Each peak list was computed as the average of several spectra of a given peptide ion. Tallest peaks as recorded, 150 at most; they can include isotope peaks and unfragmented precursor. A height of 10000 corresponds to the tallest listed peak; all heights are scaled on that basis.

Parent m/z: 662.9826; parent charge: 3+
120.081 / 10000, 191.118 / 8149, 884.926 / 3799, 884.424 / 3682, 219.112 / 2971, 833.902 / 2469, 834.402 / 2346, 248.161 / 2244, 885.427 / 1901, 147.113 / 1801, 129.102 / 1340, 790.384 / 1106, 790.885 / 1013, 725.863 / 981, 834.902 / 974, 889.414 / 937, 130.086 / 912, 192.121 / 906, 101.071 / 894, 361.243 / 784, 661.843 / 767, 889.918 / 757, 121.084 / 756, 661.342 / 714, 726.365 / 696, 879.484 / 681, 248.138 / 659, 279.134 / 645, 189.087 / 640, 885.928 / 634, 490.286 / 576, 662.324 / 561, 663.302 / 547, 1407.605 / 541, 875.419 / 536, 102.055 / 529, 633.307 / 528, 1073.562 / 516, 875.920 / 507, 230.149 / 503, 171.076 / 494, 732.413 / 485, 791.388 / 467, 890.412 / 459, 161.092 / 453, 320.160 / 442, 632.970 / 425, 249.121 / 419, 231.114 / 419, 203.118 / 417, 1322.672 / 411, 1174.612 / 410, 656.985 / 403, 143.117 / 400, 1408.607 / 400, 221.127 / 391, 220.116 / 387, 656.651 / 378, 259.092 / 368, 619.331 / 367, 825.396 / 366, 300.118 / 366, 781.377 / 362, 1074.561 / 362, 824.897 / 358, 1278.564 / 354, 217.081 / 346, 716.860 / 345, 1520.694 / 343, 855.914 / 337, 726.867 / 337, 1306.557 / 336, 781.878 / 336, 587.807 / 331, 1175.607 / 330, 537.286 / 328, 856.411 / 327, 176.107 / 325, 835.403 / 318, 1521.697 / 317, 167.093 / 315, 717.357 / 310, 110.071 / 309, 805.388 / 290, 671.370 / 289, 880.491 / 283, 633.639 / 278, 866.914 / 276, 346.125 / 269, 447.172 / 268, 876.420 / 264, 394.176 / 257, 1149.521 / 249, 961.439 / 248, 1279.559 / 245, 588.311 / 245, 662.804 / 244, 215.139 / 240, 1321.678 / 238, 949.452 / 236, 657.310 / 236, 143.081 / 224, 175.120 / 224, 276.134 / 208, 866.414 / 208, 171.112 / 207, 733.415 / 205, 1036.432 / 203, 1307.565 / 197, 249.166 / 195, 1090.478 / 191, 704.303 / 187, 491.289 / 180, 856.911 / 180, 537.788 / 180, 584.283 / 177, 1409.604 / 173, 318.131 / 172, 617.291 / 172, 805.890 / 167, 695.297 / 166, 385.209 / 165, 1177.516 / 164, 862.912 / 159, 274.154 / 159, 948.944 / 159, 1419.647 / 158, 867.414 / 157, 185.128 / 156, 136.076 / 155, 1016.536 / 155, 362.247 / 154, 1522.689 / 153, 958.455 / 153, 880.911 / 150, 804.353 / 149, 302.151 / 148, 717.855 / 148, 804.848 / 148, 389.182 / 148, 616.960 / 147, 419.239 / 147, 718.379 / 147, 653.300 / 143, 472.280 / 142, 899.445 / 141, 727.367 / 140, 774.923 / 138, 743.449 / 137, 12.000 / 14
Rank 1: AFTSEEFTHFLEELTK[+58.0055]
Assignment confidence: 0.90
Modified residues: carboxymethylation on K16
Elemental formula: C91H131N19O31
Explained intensity: 30%
Bonds covered: 5 of 15
From protein: Enolase (eno, P0A6P9)
Position in protein: 267-282
Residues the ladder does not order: S4-E6, F7-E13, L14-K16
Fragment annotation:
m/z 120.081: immonium F
m/z 191.118: a2
m/z 219.112: b2
m/z 192.121: a2 isotope
m/z 121.084: immonium F isotope
m/z 102.055: immonium E
m/z 320.160: b3
m/z 1322.672: y10
m/z 220.116: b2 isotope
m/z 300.118: int TSE-H2O
m/z 110.071: immonium H
m/z 346.125: int SEE
m/z 447.172: int TSEE
m/z 949.452: y15-H2O++
m/z 657.310: precursor-NH3+++
m/z 318.131: int TSE
m/z 958.455: y15++
m/z 302.151: b3-H2O
m/z 389.182: b4-H2O
m/z 419.239: y3
m/z 653.300: y10-NH3++

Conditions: Organism(s): Escherichia coli. How were the ions fragmented? By HCD.